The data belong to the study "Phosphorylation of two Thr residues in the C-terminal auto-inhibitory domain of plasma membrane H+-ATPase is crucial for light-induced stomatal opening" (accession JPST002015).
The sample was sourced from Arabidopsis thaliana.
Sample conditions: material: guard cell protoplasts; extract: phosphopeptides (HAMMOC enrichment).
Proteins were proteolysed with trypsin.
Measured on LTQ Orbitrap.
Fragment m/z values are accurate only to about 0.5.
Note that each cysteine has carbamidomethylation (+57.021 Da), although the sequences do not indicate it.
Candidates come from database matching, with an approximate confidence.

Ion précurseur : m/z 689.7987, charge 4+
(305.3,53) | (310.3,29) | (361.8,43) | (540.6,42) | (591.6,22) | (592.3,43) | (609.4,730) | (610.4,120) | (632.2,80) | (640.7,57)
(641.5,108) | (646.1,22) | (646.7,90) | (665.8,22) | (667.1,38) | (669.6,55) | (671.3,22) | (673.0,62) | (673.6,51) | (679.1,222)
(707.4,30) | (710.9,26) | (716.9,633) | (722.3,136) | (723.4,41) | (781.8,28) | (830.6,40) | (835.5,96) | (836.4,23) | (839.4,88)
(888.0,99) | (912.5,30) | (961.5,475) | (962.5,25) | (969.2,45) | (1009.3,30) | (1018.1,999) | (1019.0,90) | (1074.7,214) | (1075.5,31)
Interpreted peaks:
ion	m/z
y5^2	305.3
y2	310.3
y6^2	361.8
y5	609.4
y5 M+1	610.4
b16^3	641.5
b17^3	679.1
b18^3	716.9
y6	722.3
y6 M+1	723.4
b13^2	781.8
y7	835.5
y7 M+1	836.4
b14^2	839.4
b15^2	888.0
b16-H3PO4^2	912.5
b16^2	961.5
b17-H3PO4^2	969.2
b17^2	1018.1
b18^2	1074.7
Shortlist: {"SS[+79.9663]DNDSNRYKDEADPFLIPSDYK": "very low, 30%", "S[+79.9663]SDNDSNRYKDEADPFLIPSDYK": "very low, 25%", "SSDNDS[+79.9663]NRYKDEADPFLIPSDYK": "very low, 20%", "SSDNDSNRY[+79.9663]KDEADPFLIPSDYK": "very low, 15%"}
Too few site-determining ions to place the modification firmly.
Source protein: (thale cress) hypothetical protein (At3g04470, A0A384KM82)